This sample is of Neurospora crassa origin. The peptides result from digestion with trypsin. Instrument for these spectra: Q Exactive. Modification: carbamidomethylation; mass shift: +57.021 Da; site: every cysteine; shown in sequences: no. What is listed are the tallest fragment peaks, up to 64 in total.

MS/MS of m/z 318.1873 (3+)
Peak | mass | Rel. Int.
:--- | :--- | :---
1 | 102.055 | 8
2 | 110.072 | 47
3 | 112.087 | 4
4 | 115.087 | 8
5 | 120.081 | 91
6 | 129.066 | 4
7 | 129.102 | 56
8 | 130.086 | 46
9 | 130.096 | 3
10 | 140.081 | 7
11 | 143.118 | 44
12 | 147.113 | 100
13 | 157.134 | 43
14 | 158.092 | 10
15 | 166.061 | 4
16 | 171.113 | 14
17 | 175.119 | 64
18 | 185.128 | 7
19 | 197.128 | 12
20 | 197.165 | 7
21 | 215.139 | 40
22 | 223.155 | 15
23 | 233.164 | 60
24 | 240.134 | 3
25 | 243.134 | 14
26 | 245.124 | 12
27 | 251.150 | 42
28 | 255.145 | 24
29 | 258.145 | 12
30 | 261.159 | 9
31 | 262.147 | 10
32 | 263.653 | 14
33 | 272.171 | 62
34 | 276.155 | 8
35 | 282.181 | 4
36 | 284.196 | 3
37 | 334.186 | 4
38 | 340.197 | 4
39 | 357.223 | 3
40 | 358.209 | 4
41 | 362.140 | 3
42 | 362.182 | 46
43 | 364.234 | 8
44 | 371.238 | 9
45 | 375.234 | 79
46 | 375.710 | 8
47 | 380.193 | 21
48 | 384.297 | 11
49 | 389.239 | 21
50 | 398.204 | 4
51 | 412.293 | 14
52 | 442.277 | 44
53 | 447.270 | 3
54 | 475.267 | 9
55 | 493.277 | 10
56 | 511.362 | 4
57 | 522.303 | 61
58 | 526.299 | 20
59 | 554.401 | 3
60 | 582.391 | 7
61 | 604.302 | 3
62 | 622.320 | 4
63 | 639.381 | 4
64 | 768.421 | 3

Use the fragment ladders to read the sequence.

From precursor m/z 318.1873 and charge 3+, the neutral mass comes to 951.540 Da.

y series | from C-terminus | start H2O + H+ (19.018):
y1 147.113: +128.095 = K
y2 276.155: +129.042 = E
y3 389.239: +113.084 = L/I
y4 526.299: +137.060 = H
y5 639.381: +113.082 = L/I
y6 768.421: +129.040 = E
Remaining mass between the last y ion and MH+: 184.13 = possibly A + L/I

What the steps support is [184.13]ELHLEK; they leave the rest open. L stands for leucine or isoleucine, which have the same mass.

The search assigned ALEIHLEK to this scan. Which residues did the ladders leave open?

184.13 = AL (calculated 184.121)
Peptide mass: 951.539 Da (calculated).

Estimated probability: 0.99
Peaks accounted for: 147.113 y1 | 129.102 y1-H2O | 110.072 Imm-H | 362.182 internal EIH-H2O | 130.086 y1-NH3 | 157.134 a2 | 389.239 y3 | 380.193 internal EIH | 526.299 y4 | 263.653 y4 2+ | 258.145 y2-H2O | 493.277 internal LEIH | 102.055 Imm-E | 276.155 y2 | 364.234 internal IHL | 375.710 y6-H2O 2+ | 185.128 b2 | 639.381 y5 | 768.421 y6